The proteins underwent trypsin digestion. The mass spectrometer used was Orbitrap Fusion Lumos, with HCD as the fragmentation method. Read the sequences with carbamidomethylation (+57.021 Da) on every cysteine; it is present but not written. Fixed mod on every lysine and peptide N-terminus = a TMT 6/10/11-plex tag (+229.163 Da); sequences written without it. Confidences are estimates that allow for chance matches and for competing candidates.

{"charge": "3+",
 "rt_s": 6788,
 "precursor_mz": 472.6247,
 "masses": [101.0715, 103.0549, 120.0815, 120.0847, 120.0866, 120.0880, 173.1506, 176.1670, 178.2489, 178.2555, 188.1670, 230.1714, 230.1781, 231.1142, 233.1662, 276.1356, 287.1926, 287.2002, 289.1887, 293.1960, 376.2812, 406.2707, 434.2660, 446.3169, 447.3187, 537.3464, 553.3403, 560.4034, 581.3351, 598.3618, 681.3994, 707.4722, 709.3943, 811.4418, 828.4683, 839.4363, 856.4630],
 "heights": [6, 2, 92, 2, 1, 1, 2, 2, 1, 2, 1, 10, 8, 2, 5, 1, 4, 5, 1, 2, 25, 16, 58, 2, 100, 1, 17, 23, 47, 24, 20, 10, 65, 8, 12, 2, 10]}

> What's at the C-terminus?
K (lysine).

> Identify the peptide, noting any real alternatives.
* GFFQFIAK | 99%

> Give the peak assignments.
mz,ion
101.0715,Q immonium
120.0815,F immonium
230.1714,whole tag
276.1356,FQ internal
287.1926,b1
376.2812,y1
406.2707,a2
434.2660,b2
447.3187,y2
553.3403,a3
560.4034,y3
581.3351,b3
681.3994,a4
707.4722,y4
709.3943,b4
828.4683,a5
839.4363,b5-NH3
856.4630,b5

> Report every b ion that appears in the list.
b1, b2, b3, b4 and b5.

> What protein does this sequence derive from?
3-chloro-4-hydroxyphenylacetate reductive dehalogenase (cprA, P81594), residues 114 to 121.

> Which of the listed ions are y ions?
y1, y2, y3 and y4.

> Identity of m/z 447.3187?
Peak at m/z 447.3187, assigned y2: the last 2 residues (AK), charge 1+.